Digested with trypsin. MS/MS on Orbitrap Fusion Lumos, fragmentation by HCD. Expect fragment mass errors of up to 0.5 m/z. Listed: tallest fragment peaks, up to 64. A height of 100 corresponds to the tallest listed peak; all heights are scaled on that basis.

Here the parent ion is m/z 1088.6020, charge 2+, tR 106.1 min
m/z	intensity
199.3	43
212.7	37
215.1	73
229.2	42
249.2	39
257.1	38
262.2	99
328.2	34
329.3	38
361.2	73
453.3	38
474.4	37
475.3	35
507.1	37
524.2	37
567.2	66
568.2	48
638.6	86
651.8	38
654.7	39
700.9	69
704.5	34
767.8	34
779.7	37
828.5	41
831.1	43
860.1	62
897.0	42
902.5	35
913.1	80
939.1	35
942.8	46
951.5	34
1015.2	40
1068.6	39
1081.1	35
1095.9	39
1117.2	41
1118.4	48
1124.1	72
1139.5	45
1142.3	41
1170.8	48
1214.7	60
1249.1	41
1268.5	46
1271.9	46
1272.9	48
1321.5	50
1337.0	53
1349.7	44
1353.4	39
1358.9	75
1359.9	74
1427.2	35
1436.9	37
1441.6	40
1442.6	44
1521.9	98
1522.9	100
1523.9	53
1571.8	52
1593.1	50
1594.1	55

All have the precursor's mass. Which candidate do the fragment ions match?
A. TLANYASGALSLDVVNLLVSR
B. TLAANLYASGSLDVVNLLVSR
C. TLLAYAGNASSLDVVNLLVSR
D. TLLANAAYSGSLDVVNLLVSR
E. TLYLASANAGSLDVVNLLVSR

Option D. Totals of matched b and y ions: 5 for A, 8 for B, 7 for C, 10 for D and 6 for E.

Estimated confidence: very strong
Interpreted peaks: 262.2 is y2 +SR, 361.2 is y3 +V, 474.4 is y4 +L, 1214.7 is y11, 1271.9 is y12 +G, 1358.9 is y13 +S, 1521.9 is y14 +Y, 1593.1 is y15 +A, 215.1 is b2 +TL, 328.2 is b3 +L, 1571.8 is b16-H2O, 1359.9 is y13 13C, 1522.9 is y14 13C, 1594.1 is y15 13C